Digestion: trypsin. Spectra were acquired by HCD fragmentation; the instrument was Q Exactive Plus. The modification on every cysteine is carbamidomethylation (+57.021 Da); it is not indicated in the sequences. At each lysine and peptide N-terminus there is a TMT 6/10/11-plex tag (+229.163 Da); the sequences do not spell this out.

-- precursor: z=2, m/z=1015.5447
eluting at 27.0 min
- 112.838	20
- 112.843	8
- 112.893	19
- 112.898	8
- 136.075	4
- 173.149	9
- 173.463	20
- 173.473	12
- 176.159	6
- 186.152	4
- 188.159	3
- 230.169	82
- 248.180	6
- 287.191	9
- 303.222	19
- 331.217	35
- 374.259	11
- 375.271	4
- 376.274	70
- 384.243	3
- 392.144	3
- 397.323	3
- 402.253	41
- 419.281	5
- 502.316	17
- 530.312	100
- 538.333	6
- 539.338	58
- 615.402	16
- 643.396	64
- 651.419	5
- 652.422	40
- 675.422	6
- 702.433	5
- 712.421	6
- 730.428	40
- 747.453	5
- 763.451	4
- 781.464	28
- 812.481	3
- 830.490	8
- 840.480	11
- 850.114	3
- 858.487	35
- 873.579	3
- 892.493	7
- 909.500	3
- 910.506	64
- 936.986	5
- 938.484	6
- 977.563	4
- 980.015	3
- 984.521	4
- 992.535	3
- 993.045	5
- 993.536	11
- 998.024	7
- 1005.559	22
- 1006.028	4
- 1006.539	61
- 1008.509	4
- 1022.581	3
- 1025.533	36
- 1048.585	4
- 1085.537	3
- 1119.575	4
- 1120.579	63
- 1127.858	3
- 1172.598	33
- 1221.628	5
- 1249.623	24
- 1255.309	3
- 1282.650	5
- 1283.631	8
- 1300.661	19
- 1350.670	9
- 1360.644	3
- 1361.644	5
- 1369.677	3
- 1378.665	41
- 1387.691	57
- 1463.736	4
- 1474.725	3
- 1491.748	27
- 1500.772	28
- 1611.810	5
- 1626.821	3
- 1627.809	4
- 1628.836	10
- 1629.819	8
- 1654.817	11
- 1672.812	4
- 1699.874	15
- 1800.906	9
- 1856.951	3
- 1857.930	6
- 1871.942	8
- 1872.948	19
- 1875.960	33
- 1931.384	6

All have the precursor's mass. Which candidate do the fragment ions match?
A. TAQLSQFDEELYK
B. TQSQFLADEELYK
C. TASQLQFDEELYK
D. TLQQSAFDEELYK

A, TAQLSQFDEELYK.

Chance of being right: 99%
Peak assignments:
m/z 136.075: Y immonium
m/z 230.169: whole tag
m/z 303.222: a1
m/z 331.217: b1
m/z 374.259: a2
m/z 376.274: y1
m/z 384.243: b2-H2O
m/z 392.144: int. FDE
m/z 402.253: b2
m/z 502.316: a3
m/z 530.312: b3
m/z 539.338: y2
m/z 615.402: a4
m/z 643.396: b4
m/z 652.422: y3
m/z 702.433: a5
m/z 712.421: b5-H2O
m/z 730.428: b5
m/z 763.451: y4-H2O
m/z 781.464: y4
m/z 830.490: a6
m/z 840.480: b6-H2O
m/z 858.487: b6
m/z 892.493: y5-H2O
m/z 910.506: y5
m/z 977.563: a7
m/z 1005.559: b7
m/z 1006.539: p-H2O^2
m/z 1008.509: y6-NH3
m/z 1025.533: y6
m/z 1120.579: b8
m/z 1172.598: y7
m/z 1221.628: a9
m/z 1249.623: b9
m/z 1282.650: y8-H2O
m/z 1283.631: y8-NH3
m/z 1300.661: y8
m/z 1350.670: a10
m/z 1360.644: b10-H2O
m/z 1361.644: b10-NH3
m/z 1369.677: y9-H2O
m/z 1378.665: b10
m/z 1387.691: y9
m/z 1474.725: b11-NH3
m/z 1491.748: b11
m/z 1500.772: y10
m/z 1611.810: y11-NH3
m/z 1626.821: a12
m/z 1628.836: y11
m/z 1654.817: b12
m/z 1699.874: y12